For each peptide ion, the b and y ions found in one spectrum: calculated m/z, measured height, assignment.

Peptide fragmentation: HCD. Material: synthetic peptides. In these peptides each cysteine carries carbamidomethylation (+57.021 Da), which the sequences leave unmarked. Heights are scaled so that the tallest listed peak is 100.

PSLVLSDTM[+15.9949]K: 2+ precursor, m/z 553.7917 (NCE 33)
147.113, 40% <y1+>
185.092, 95% <b2+>
294.148, 16% <y2+>
298.176, 100% <b3+>
395.196, 28% <y3+>
397.245, 47% <b4+>
510.223, 11% <y4+>
510.329, 7% <b5+>
597.255, 56% <y5+>
710.339, 92% <y6+>
712.388, 5% <b7+>
809.407, 49% <y7+>
813.435, 4% <b8+>
922.491, 40% <y8+>
1009.523, 45% <y9+>

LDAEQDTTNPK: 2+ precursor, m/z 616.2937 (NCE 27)
147.113, 4% <y1+>
229.118, 87% <b2+>
244.166, 42% <y2+>
300.155, 41% <b3+>
358.208, 15% <y3+>
402.198, 13% <y7++>
429.198, 27% <b4+>
459.256, 17% <y4+>
502.238, 27% <y9++>
557.257, 6% <b5+>
559.752, 8% <y10++>
560.304, 22% <y5+>
672.284, 7% <b6+>
675.331, 67% <y6+>
803.389, 100% <y7+>
932.432, 40% <y8+>
988.422, 7% <b9+>
1003.469, 75% <y9+>
1118.496, 44% <y10+>

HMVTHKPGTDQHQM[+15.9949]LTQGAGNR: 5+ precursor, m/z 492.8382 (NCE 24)
209.114, 8% <y4++>
269.107, 6% <b2+>
301.654, 5% <y6++>
346.183, 64% <y3+>
367.692, 34% <b6++>
417.220, 26% <y4+>
457.219, 6% <b12+++>
474.242, 100% <y5+>
499.905, 10% <b13+++>
548.917, 54% <b14+++>
552.766, 20% <b10++>
586.612, 32% <b15+++>
602.300, 20% <y6+>
606.282, 9% <b5+>
616.796, 9% <b11++>
620.294, 37% <b16+++>
662.981, 10% <b17+++>
681.988, 27% <b18+++>
685.325, 8% <b12++>
734.377, 9% <b6+>

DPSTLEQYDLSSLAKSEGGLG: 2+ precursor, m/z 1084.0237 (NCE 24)
189.123, 11% <y2+>
300.119, 11% <b3+>
303.166, 10% <y4+>
401.167, 25% <b4+>
432.209, 10% <y5+>
514.251, 31% <b5+>
519.241, 18% <y6+>
643.293, 85% <b6+>
647.336, 73% <y7+>
718.373, 54% <y8+>
771.352, 69% <b7+>
831.457, 26% <y9+>
883.944, 14% <y17++>
918.489, 43% <y10+>
932.944, 30% <b17++>
934.415, 61% <b8+>
961.455, 14% <b18++>
977.984, 13% <y19++>
989.966, 29% <b19++>
1005.521, 81% <y11+>
1026.510, 25% <y20++>
1046.508, 100% <b20++>
1049.442, 40% <b9+>
1118.605, 40% <y12+>
1162.526, 59% <b10+>
1233.632, 69% <y13+>
1249.558, 33% <b11+>
1396.695, 67% <y14+>
1449.674, 27% <b13+>
1520.712, 31% <b14+>
1524.754, 49% <y15+>
1653.797, 41% <y16+>
1766.881, 17% <y17+>

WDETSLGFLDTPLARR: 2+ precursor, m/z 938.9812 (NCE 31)
175.119, 32% <y1+>
302.114, 9% <b2+>
431.156, 5% <b3+>
573.325, 6% <y10++>
612.394, 6% <y5+>
629.867, 6% <y11++>
673.383, 6% <y12++>
713.442, 68% <y6+>
723.907, 24% <y13++>
788.428, 100% <y14++>
845.942, 6% <y15++>
1145.643, 7% <y10+>
1164.521, 10% <b10+>
1702.844, 5% <b15+>

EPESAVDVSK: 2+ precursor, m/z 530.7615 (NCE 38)
147.113, 100% <y1+>
227.103, 84% <b2+>
234.145, 63% <y2+>
333.213, 27% <y3+>
356.145, 26% <b3+>
448.240, 36% <y4+>
618.346, 10% <y6+>
705.378, 24% <y7+>
728.310, 16% <b7+>
834.420, 25% <y8+>

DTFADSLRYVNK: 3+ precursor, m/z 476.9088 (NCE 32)
131.081, 3% <y2++>
147.113, 53% <y1+>
217.082, 29% <b2+>
261.156, 31% <y2+>
360.224, 2% <y3+>
440.256, 30% <y7++>
497.769, 40% <y8++>
533.288, 100% <y9++>
606.822, 62% <y10++>
679.389, 8% <y5+>
792.473, 3% <y6+>
879.505, 18% <y7+>
994.532, 48% <y8+>
1065.569, 15% <y9+>

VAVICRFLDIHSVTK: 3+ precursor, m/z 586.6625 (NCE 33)
147.113, 52% <y1+>
171.113, 100% <b2+>
248.160, 33% <y2+>
270.181, 20% <b3+>
286.164, 12% <y5++>
342.706, 14% <y6++>
347.229, 15% <y3+>
434.261, 42% <y4+>
530.295, 27% <y9++>
543.296, 3% <b5+>
571.320, 27% <y5+>
608.346, 4% <y10++>
662.863, 11% <b11++>
684.404, 39% <y6+>
688.361, 36% <y11++>
744.903, 71% <y12++>
755.914, 4% <b13++>
794.437, 100% <y13++>
799.431, 16% <y7+>
829.956, 79% <y14++>
1059.583, 4% <y9+>
1074.576, 15% <b9+>
1187.661, 5% <b10+>

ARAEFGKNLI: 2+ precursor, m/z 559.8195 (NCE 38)
132.102, 6% <y1+>
245.186, 12% <y2+>
299.183, 3% <b3+>
380.709, 8% <b7++>
428.225, 39% <b4+>
437.730, 73% <b8++>
494.272, 17% <b9++>
575.294, 25% <b5+>
632.315, 76% <b6+>
760.410, 100% <b7+>
874.453, 29% <b8+>
987.537, 2% <b9+>

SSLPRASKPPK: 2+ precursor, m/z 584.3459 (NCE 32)
147.113, 23% <y1+>
175.071, 4% <b2+>
244.166, 43% <y2+>
288.155, 1% <b3+>
341.218, 78% <y3+>
414.240, 1% <b8++>
440.772, 6% <y8++>
462.767, 33% <b9++>
497.314, 4% <y9++>
511.293, 9% <b10++>
541.309, 5% <b5+>
612.346, 1% <b6+>
627.382, 1% <y6+>
699.378, 4% <b7+>
827.473, 100% <b8+>
880.536, 9% <y8+>
924.526, 7% <b9+>